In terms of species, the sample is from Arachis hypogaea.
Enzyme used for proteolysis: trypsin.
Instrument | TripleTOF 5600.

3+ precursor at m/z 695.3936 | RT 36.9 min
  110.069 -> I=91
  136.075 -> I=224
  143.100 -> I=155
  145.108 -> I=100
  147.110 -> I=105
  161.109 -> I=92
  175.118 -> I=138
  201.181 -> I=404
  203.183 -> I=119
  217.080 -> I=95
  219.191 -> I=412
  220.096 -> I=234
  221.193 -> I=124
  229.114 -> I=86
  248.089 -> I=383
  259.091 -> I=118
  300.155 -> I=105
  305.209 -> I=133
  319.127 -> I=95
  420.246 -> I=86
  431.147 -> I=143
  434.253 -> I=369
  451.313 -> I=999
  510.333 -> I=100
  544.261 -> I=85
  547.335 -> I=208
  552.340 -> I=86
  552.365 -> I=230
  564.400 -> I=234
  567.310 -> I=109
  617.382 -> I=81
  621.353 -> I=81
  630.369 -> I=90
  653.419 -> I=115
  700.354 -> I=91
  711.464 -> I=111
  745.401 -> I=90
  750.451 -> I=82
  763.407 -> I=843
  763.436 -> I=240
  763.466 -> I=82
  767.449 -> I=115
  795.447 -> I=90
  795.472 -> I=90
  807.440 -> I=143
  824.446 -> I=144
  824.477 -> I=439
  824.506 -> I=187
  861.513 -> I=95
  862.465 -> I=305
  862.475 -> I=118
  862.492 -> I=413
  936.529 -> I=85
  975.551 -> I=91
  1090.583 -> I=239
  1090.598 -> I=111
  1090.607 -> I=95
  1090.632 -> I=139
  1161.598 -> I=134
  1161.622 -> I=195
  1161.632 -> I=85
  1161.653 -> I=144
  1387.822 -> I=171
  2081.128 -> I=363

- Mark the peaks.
  m/z 451.313: y1
m/z 763.407: b4
m/z 824.477: y5
m/z 434.253: b1
m/z 552.365: y2
m/z 547.335: b2
m/z 807.440: y5-NH3
m/z 305.209: cleaved tag
m/z 862.475: b5
m/z 653.419: y3
m/z 767.449: y4
m/z 1090.598: b7
m/z 300.155: int LDA
m/z 975.551: b6
m/z 745.401: b4-H2O
m/z 630.369: b3-H2O
m/z 1161.632: b8

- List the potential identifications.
  [iTRAQ8plex]-EITDVLDAVGNTTK[iTRAQ8plex]
Reliability: secure, 99%
Could also be: -